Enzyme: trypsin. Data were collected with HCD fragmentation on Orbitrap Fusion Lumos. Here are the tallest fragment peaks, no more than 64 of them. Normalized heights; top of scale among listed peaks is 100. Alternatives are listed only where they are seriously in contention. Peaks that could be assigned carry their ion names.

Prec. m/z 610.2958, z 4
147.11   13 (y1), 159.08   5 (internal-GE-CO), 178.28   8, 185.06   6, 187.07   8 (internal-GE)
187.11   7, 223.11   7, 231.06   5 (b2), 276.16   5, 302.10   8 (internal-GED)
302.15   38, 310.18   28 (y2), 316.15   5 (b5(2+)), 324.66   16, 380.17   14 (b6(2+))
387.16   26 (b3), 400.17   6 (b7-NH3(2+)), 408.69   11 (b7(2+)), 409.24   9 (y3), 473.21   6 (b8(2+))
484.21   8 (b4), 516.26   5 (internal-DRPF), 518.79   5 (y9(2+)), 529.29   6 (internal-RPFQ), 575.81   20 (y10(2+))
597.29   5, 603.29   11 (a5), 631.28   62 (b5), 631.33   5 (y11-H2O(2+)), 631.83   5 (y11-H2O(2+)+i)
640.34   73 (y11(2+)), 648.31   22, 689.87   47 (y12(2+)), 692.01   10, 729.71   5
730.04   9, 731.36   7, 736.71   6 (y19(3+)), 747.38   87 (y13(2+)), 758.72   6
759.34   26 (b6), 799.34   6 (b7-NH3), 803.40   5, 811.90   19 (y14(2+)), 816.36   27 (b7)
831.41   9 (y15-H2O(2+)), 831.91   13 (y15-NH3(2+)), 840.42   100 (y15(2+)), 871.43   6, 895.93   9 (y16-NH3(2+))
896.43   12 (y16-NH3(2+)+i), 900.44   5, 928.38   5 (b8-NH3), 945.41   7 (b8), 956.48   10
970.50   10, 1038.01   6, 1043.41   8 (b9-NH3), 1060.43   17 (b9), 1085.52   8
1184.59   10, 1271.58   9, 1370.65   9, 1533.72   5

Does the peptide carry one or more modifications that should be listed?
No, there is none to report.

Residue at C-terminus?
K, that is, lysine.

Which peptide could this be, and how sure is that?
DDRPFQGEDVENSRLAAEVYK
Match probability: 0.99